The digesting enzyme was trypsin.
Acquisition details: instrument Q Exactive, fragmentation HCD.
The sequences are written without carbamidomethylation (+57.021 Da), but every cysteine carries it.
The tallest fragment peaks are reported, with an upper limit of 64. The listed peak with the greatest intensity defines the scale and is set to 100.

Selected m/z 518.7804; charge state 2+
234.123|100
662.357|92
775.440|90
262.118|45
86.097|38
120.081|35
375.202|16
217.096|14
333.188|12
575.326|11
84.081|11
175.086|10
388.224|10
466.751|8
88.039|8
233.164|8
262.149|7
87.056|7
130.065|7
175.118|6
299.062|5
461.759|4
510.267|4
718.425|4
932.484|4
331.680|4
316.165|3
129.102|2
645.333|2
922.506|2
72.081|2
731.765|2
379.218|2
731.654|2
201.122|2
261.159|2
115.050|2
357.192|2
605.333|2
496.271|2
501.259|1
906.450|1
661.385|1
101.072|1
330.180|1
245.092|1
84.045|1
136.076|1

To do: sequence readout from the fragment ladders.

The precursor at m/z 518.7804, charge 2+, has a neutral mass of 1035.546 Da.

The y ladder begins at 19.018 (water plus a proton) and is read from the C-terminus:
y1 175.118: +156.100 = R
y2 262.149: +87.031 = S
y3 333.188: +71.039 = A
y(n) 575.326: +242.138 = possibly E + L/I, or K + N (order not shown)
y(n) 662.357: +87.031 = S
y(n) 775.440: +113.083 = L/I
y(n) 922.506: +147.066 = F
Last y ion to MH+: 114.05 = N

b ladder, starting at 1.007 for a proton, read from the N-terminus:
b2 262.118: +261.111 = possibly F + N (order not shown)
b3 375.202: +113.084 = L/I

Combined: NFLS<gap 242.138>ASR. These steps give only the mass of each gap. L is written for L/I.

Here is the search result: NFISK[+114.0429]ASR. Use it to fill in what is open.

K[+114.0429] weighs 242.138, for the gap of 242.138.
The whole peptide comes to 1035.546 Da, against 1035.546 measured.

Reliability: firm
Interpreted peaks: 175.118 = y1, 262.149 = y2, 333.188 = y3, 575.326 = y4, 662.357 = y5, 331.680 = y5²⁺, 775.440 = y6, 388.224 = y6²⁺, 922.506 = y7, 461.759 = y7²⁺, 262.118 = b2, 375.202 = b3, 316.165 = y3-NH3, 645.333 = y5-NH3, 379.218 = y6-H2O²⁺, 245.092 = b2-NH3, 357.192 = b3-H2O, 87.056 = a1, 234.123 = a2, 510.267 = precursor-NH3²⁺, 201.122 = internal IS, 233.164 = internal FI-CO, 261.159 = internal FI, 86.097 = imm(L/I), 120.081 = imm(F)